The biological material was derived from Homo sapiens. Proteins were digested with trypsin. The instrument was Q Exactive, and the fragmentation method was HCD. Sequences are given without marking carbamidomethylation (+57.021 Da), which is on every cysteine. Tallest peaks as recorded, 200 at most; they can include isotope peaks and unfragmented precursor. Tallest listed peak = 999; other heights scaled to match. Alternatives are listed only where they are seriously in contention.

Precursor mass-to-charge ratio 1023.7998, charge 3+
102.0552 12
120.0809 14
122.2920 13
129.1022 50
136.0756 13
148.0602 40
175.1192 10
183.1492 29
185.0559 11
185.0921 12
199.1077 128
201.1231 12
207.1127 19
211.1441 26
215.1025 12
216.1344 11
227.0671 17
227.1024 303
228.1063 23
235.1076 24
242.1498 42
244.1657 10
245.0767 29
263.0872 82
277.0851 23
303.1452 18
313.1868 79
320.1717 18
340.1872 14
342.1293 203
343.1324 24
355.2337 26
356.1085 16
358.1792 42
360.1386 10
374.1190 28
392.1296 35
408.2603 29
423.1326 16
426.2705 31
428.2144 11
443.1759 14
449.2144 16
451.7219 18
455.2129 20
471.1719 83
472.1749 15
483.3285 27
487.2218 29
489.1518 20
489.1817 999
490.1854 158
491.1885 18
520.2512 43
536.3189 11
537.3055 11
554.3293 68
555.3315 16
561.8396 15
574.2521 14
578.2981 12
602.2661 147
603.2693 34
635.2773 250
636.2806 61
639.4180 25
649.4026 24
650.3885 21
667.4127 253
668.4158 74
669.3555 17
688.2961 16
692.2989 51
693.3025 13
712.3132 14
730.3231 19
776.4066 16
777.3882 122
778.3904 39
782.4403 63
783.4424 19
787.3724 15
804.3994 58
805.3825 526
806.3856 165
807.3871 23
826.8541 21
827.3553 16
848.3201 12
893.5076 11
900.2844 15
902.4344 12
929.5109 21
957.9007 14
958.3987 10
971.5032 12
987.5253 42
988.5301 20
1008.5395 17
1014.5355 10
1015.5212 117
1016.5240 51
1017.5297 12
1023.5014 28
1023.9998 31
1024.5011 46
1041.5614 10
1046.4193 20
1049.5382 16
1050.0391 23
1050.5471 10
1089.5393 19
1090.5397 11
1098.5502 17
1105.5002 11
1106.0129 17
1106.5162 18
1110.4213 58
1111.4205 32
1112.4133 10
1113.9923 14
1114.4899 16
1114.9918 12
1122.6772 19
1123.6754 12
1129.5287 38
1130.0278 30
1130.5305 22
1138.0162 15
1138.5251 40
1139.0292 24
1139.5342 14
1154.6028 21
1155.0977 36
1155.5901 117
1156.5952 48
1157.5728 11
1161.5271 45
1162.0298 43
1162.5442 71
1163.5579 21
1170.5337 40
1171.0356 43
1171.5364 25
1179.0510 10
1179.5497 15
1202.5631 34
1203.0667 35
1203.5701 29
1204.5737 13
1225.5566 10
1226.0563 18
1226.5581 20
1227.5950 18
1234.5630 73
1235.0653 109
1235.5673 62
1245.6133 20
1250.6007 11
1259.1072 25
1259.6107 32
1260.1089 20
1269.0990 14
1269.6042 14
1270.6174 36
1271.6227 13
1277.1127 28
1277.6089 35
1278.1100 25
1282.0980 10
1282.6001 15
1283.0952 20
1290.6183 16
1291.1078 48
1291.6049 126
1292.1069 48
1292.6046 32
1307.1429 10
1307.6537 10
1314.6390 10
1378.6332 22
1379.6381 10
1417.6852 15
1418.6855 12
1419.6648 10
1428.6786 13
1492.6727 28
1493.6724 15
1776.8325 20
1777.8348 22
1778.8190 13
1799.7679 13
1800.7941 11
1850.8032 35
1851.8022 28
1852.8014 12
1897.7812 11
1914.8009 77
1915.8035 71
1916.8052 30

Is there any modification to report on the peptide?
Yes, modified as follows: deamidation on N5 and oxidation on M10.

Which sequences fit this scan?
1) YREAN(deam)GLPIM(ox)ESNCFDPSKIQLPEDE: 0.99

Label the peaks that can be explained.
148.0602 is y1; 263.0872 is y2; 392.1296 is y3; 489.1817 is y4; 602.2661 is y5; 730.3231 is y6; 971.5032 is y8; 1155.5901 is y10; 578.2981 is y10 2+; 1270.6174 is y11; 1417.6852 is y12; 320.1717 is b2; 449.2144 is b3; 520.2512 is b4; 635.2773 is b5; 692.2989 is b6; 805.3825 is b7; 902.4344 is b8; 451.7219 is b8 2+; 1015.5212 is b9; 1291.6049 is b11; 1378.6332 is b12; 1492.6727 is b13; 826.8541 is b14 2+; 1799.7679 is b15; 1914.8009 is b16; 957.9007 is b16 2+; 1113.9923 is b19 2+; 1170.5337 is b20 2+; 1234.5630 is b21 2+; 1291.1078 is b22 2+; 245.0767 is y2-H2O; 374.1190 is y3-H2O; 471.1719 is y4-H2O; 712.3132 is y6-H2O; 303.1452 is b2-NH3; 787.3724 is b7-H2O; 1098.5502 is b10-CH4SO; 1227.5950 is b11-CH4SO; 1314.6390 is b12-CH4SO; 1428.6786 is b13-CH4SO; 1850.8032 is b16-CH4SO; 1897.7812 is b16-NH3; 1161.5271 is b20-H2O 2+; 1225.5566 is b21-H2O 2+; 1226.0563 is b21-NH3 2+; 1282.0980 is b22-H2O 2+; 777.3882 is a7; 987.5253 is a9; 183.1492 is int. LP-CO; 185.0921 is int. PS; 199.1077 is int. PE-CO; 211.1441 is int. LP; 216.1344 is int. SK; 227.1024 is int. PE; 242.1498 is int. IQ; 277.0851 is int. M(ox)E; 313.1868 is int. PSK; 340.1872 is int. LPE; 342.1293 is int. PED; 355.2337 is int. IQL; 358.1792 is int. PIM(ox); 423.1326 is int. CFD; 426.2705 is int. PSKI; 428.2144 is int. DPSK; 455.2129 is int. LPED; 483.3285 is int. KIQL; 487.2218 is int. PIM(ox)E; 554.3293 is int. PSKIQ; 574.2521 is int. PIM(ox)ES; 667.4127 is int. PSKIQL; 688.2961 is int. PIM(ox)ESN; 102.0552 is imm(E); 120.0809 is imm(F); 136.0756 is imm(Y); 228.1063 is int. PE iso1; 343.1324 is int. PED iso1; 472.1749 is y4-H2O iso1; 490.1854 is y4 iso1; 491.1885 is y4 iso2; 555.3315 is int. PSKIQ iso1; 603.2693 is y5 iso1; 636.2806 is b5 iso1; 668.4158 is int. PSKIQL iso1; 693.3025 is b6 iso1; 778.3904 is a7 iso1; 806.3856 is b7 iso1; 807.3871 is b7 iso2; 827.3553 is b14 2+ iso1; 958.3987 is b16 2+ iso1; 988.5301 is a9 iso1; 1016.5240 is b9 iso1; 1017.5297 is b9 iso2; 1114.4899 is b19 2+ iso1; 1114.9918 is b19 2+ iso2; 1156.5952 is y10 iso1; 1162.0298 is b20-H2O 2+ iso1; 1171.0356 is b20 2+ iso1; 1171.5364 is b20 2+ iso2; 1226.5581 is b21-NH3 2+ iso1; 1235.0653 is b21 2+ iso1; 1235.5673 is b21 2+ iso2; 1271.6227 is y11 iso1; 1282.6001 is b22-H2O 2+ iso1; 1283.0952 is b22-H2O 2+ iso2; 1292.6046 is b11 iso1; 1379.6381 is b12 iso1; 1418.6855 is y12 iso1; 1493.6724 is b13 iso1; 1851.8022 is b16-CH4SO iso1; 1852.8014 is b16-CH4SO iso2; 1915.8035 is b16 iso1; 1916.8052 is b16 iso2

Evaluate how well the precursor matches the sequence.
Error +1.1 ppm vs. calculated m/z 1023.7987.

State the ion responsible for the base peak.
Assignment for m/z 489.1817: y4, i.e. the last 4 residues (PEDE), charge 1+.

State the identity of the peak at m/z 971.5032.
m/z 971.5032: y8, the last 8 residues (KIQLPEDE), charge 1+.